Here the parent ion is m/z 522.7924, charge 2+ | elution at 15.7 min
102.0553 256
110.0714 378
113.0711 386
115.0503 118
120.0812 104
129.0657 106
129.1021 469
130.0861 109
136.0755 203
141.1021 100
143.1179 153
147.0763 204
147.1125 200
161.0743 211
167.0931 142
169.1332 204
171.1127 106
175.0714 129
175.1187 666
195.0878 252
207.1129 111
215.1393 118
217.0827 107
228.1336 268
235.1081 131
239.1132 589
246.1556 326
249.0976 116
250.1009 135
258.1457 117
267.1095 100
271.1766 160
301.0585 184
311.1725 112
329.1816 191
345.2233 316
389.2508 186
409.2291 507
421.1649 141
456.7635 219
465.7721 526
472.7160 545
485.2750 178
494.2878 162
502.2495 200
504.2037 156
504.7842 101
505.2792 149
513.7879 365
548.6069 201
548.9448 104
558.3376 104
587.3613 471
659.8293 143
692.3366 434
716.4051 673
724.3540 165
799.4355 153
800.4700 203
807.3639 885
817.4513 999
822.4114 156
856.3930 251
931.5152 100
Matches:
  GGLTEK[GG]VAR | 0.99
Calculated monoisotopic mass: 1043.5724 Da; Share of listed intensity explained: 40%; Cleavages seen: 7 of 8; Protein's organism: Arabidopsis thaliana; Residues the ladder does not order: none
Peak identities: 102.0553 [immonium E], 115.0503 [b2], 175.1187 [y1], 228.1336 [b3], 246.1556 [y2], 311.1725 [b4-H2O], 329.1816 [b4], 345.2233 [y3], 409.2291 [y6++], 456.7635 [y7-H2O++], 465.7721 [y7++], 485.2750 [y8-H2O++], 513.7879 [prec-H2O++], 587.3613 [y4], 716.4051 [y5], 799.4355 [b7], 817.4513 [y6]

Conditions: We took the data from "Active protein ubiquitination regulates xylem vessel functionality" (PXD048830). The sample originates from Arabidopsis thaliana. Urea lysis, filter-aided trypsin digestion, K-ε-GG immunoaffinity enrichment of ubiquitinated peptides, label-free; EASY-nLC 1200 C18 115 min gradient, Q Exactive Plus, data-dependent TOP15. For digestion, trypsin was used. The instrument in this experiment was Q Exactive Plus; ions were fragmented by HCD.